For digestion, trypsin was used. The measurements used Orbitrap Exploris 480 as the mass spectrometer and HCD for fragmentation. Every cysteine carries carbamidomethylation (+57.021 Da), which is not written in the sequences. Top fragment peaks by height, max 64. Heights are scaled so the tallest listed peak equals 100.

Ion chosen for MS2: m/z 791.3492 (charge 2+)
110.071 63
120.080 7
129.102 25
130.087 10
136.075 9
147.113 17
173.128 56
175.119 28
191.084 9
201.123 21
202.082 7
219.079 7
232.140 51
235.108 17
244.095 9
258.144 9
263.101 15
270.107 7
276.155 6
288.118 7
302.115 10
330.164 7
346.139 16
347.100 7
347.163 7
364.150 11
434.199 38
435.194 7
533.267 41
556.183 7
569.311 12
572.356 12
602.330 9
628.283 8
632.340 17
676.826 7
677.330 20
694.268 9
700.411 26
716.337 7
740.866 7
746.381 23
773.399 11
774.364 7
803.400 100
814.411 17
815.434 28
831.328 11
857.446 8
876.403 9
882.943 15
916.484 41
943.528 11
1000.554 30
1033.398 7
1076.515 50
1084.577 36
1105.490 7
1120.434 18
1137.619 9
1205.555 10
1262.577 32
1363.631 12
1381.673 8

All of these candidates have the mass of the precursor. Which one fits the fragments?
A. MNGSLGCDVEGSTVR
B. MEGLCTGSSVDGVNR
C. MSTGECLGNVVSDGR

Candidate C. Totals of matched b and y ions: 2 for A, 2 for B and 14 for C.

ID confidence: confident
Fragment annotation:
* 803.400 = y8
* 232.140 = y2
* 1076.515 = y10
* 533.267 = y5
* 916.484 = y9
* 434.199 = y4
* 1262.577 = y12
* 175.119 = y1
* 746.381 = y7
* 632.340 = y6
* 1363.631 = y13
* 1205.555 = y11
* 302.115 = b3-H2O
* 191.084 = a2
* 219.079 = b2
* 288.118 = TGE internal
* 270.107 = TGE-H2O internal
* 347.100 = GEC internal
* 347.163 = y3